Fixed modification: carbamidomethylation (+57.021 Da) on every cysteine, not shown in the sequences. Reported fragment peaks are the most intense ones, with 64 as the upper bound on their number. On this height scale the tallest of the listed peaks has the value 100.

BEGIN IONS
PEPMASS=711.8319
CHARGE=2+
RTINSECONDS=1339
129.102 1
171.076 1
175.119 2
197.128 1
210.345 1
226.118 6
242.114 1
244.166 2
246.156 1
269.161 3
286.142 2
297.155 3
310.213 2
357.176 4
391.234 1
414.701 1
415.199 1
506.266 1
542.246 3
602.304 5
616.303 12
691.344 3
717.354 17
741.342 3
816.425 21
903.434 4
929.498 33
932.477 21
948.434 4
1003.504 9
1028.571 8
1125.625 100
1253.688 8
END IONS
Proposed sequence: STACAPETVDFPK
How sure: high, 90%
PTMs: only the fixed ones
Molecular formula: C61H95N15O22S
Mass error: -0.3 ppm
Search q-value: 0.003
Residues whose order the peaks leave open: S1-C4, P6-V9, P12-K13
Interpreted peaks: 244.166 y2, 391.234 y3, 506.266 y4, 932.477 y8, 1003.504 y9, 129.102 y1-18, 171.076 b2-18, 242.114 b3-18

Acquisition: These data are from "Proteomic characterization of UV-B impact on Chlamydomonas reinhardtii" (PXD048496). Sample: Chlamydomonas reinhardtii. Conditions of this sample: material: cells, membrane-enriched pellet; treatment: UV-B; time: 16 h; medium: High Salt Medium. The protease used was trypsin. The mass spectrometer used for acquisition was Q Exactive HF.